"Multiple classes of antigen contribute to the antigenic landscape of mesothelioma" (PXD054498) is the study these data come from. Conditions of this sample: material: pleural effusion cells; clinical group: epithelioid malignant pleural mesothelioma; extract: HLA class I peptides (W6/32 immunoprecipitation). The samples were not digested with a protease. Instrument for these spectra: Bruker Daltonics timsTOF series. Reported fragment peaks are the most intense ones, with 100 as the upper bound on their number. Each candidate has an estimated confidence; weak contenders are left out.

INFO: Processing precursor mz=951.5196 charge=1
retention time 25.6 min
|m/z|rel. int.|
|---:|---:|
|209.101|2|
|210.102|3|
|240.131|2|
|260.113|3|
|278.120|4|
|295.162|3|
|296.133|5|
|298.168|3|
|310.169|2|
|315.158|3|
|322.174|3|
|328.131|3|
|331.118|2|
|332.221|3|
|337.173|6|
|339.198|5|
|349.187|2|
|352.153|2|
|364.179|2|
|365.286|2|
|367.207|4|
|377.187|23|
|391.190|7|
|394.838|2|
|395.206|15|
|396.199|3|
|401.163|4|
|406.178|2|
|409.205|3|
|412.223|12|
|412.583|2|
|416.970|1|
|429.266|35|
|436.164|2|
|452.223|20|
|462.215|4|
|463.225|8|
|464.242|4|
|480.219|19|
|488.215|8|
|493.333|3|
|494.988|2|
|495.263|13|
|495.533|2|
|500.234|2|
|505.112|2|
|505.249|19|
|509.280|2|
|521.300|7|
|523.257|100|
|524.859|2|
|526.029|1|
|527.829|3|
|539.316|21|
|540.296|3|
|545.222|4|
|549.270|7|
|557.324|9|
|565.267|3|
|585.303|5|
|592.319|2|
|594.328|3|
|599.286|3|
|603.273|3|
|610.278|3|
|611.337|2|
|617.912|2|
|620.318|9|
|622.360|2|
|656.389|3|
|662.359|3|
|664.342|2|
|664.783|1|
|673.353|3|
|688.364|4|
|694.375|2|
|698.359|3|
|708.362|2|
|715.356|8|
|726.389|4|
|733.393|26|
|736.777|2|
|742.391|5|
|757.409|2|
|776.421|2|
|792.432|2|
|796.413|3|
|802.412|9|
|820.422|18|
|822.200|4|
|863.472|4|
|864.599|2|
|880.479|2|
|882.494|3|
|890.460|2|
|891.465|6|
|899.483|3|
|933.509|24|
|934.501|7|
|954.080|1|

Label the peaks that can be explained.
ion	m/z
y4	429.27
y5	557.32
y6	656.39
y8	880.48
b2	209.10
b3	296.13
b5	523.26
b7	733.39
b8	820.42
y5-H2O	539.32
y5-NH3	540.30
y7-NH3	726.39
b4-H2O	377.19
b5-H2O	505.25
b8-H2O	802.41
a5	495.26
a8	792.43
p-H2O	933.51
internal-PLS	298.17
internal-SVQ	315.16
internal-QPL	339.20
internal-HSVQ	452.22
p-H2O iso1	934.50

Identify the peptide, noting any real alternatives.
AHSVQPLSL (0.99)

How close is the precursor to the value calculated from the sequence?
Compared with the calculated m/z (951.5258), the error amounts to -6.5 ppm.